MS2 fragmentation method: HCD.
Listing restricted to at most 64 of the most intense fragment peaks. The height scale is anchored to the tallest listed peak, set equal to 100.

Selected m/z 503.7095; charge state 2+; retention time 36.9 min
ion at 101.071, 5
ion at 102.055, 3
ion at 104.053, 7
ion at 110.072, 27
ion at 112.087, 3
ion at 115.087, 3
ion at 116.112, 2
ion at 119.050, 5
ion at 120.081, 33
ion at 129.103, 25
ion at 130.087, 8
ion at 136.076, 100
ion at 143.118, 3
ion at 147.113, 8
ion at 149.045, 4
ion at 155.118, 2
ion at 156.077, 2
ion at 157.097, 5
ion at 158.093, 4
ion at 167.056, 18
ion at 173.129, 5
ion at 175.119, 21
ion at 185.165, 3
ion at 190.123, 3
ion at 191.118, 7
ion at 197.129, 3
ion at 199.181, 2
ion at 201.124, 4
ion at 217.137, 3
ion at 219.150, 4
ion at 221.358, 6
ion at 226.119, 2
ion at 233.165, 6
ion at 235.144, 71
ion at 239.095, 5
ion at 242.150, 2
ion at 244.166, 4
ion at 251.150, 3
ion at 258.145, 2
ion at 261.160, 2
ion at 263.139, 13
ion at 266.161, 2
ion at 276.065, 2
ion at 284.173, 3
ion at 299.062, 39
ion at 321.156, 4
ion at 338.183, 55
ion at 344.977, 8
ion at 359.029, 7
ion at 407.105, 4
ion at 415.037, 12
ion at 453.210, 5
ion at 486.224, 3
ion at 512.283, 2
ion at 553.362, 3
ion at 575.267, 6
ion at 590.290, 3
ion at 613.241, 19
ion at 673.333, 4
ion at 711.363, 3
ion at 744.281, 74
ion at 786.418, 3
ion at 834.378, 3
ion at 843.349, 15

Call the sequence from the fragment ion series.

The precursor ion at m/z 503.7095 carries charge 2+, so its neutral mass is 1005.404 Da.

Take water plus a proton (19.018) as the start and read the y series from the C-terminus:
y1 175.119: +156.101 = R
y2 338.183: +163.064 = Y
y3 453.210: +115.027 = D
y4 613.241: +160.031 = C(+57.02)
y5 744.281: +131.040 = M
y6 843.349: +99.068 = V
Last y -> MH+ (whole peptide): 163.06 = Y

Matched peptide: YVMC[Carbamidomethyl]DYR. Calculated mass: 1005.405 Da.

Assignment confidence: almost certain, 99%
Fragment annotation: imm(Y) (136.076) | y5 (744.281) | a2 (235.144) | y2 (338.183) | y1 (175.119) | y4 (613.241) | y6 (843.349) | b2 (263.139) | imm(M) (104.053) | y3 (453.210) | MC[Carbamidomethyl]D internal (407.105) | y2-NH3 (321.156) | y1-NH3 (158.093) | imm(R-NH3) (112.087) | C[Carbamidomethyl]D internal (276.065)